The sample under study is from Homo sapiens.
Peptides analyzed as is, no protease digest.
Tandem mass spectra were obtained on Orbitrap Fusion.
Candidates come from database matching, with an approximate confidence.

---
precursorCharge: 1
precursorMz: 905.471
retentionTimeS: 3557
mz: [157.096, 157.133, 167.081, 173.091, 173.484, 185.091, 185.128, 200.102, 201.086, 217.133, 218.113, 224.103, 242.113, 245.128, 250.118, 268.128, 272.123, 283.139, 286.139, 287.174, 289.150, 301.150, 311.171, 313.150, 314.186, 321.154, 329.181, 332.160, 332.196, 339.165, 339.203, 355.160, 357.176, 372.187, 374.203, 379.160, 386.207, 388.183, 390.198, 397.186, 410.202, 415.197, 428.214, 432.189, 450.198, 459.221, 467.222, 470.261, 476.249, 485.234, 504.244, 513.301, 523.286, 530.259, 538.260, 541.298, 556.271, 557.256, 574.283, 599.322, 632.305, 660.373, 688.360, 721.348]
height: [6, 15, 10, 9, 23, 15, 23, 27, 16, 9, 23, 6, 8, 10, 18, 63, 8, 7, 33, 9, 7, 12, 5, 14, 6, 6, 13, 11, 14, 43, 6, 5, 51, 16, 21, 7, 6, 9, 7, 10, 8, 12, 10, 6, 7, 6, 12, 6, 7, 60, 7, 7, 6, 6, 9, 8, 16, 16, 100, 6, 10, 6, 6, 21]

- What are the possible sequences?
  ALFPSTAQA (99%)

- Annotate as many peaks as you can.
  157.133 a2 | 185.128 b2 | 200.102 y2-H2O | 218.113 y2 | 268.128 internal PST-H2O | 283.139 internal TAQ-H2O | 286.139 internal PST | 289.150 y3 | 301.150 internal TAQ | 332.160 internal FPS | 332.196 b3 | 357.176 internal PSTA | 372.187 y4-H2O | 388.183 internal STAQ | 390.198 y4 | 459.221 y5-H2O | 485.234 internal PSTAQ | 556.271 y6-H2O | 557.256 y6-NH3 | 574.283 y6 | 599.322 b6-H2O | 660.373 a7 | 688.360 b7 | 721.348 y7

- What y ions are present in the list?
  y2, y3, y4, y6 and y7.

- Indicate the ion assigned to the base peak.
  m/z 574.283 is labelled y6, which refers to the last 6 residues (PSTAQA), charge 1+.